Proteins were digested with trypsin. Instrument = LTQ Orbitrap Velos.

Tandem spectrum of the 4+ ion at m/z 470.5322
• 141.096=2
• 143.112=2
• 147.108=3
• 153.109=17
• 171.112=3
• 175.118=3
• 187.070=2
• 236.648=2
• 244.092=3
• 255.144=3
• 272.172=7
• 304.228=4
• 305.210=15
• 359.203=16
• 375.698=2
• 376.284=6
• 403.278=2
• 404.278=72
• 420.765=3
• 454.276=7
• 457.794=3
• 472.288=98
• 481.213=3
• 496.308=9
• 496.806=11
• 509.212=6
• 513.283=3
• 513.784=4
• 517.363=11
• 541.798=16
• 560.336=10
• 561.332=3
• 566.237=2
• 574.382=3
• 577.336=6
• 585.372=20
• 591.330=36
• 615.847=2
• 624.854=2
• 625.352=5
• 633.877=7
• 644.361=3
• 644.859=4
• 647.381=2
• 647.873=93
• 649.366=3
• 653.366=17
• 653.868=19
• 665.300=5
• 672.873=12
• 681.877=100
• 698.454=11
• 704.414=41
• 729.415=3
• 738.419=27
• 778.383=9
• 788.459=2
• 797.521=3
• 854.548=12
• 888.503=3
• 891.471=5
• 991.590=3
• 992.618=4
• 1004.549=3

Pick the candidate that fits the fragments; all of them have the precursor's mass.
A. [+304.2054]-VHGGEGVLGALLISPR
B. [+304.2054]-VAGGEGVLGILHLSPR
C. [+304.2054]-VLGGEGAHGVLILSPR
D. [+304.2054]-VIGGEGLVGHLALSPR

C, namely [+304.2054]-VLGGEGAHGVLILSPR. Matched b and y ions per candidate: 12 for A, 8 for B, 25 for C and 14 for D.

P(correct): 99%
Labelled peaks: 171.112 LG internal; 175.118 y1; 187.070 GE internal; 236.648 y4^2; 244.092 GGE internal; 255.144 y2-NH3; 272.172 y2; 305.210 intact tag; 359.203 y3; 376.284 a1; 404.278 b1; 454.276 y4-H2O; 472.288 y4; 496.308 y9^2; 496.806 y9^2 isotope; 513.283 b8^2; 517.363 b2; 541.798 b9^2; 560.336 y11^2; 574.382 b3; 585.372 y5; 591.330 b10^2; 615.847 y12-H2O^2; 624.854 y12^2; 644.361 y13-H2O^2; 644.859 y13-NH3^2; 647.873 b11^2; 653.366 y13^2; 653.868 y13^2 isotope; 672.873 y14-H2O^2; 681.877 y14^2; 698.454 y6; 704.414 b12^2; 729.415 y15-H2O^2; 738.419 y15^2; 797.521 y7; 854.548 y8; 888.503 b7; 991.590 y9